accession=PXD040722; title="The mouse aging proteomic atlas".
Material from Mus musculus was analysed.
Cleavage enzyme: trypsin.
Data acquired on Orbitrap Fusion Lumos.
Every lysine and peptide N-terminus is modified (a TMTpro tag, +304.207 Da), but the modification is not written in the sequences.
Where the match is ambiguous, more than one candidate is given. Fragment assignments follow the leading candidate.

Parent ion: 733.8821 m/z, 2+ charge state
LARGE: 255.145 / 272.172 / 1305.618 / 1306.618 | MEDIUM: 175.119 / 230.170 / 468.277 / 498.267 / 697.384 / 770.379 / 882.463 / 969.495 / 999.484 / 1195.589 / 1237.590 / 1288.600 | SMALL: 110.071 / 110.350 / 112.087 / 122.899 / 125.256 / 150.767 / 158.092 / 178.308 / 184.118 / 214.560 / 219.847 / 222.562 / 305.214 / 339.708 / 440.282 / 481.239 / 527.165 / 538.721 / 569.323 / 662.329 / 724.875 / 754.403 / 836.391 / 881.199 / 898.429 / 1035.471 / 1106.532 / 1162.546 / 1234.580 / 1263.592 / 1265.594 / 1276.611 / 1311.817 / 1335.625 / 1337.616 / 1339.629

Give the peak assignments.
{"112.087": "imm. R-NH3", "158.092": "y(1)-NH3", "175.119": "y(1)", "255.145": "y(2)-NH3", "272.172": "y(2)", "305.214": "intact tag", "440.282": "a(1)", "468.277": "b(1)", "481.239": "y(4)-NH3", "498.267": "y(4)", "569.323": "b(2)", "697.384": "b(3)", "724.875": "precursor-H2O²⁺", "754.403": "b(4)", "770.379": "y(7)", "882.463": "b(5)", "898.429": "y(8)", "969.495": "b(6)", "999.484": "y(9)", "1195.589": "b(8)"}

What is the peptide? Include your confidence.
YTQGQSPEPR (99%)

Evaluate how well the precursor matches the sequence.
The calculated m/z comes out at 733.8816, for an error of +0.7 ppm.

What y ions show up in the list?
y1, y2, y4, y7, y8 and y9.

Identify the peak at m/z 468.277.
The signal at m/z 468.277 is annotated b(1): the first residue (Y), charge 1+.

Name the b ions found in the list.
b1, b2, b3, b4, b5, b6 and b8.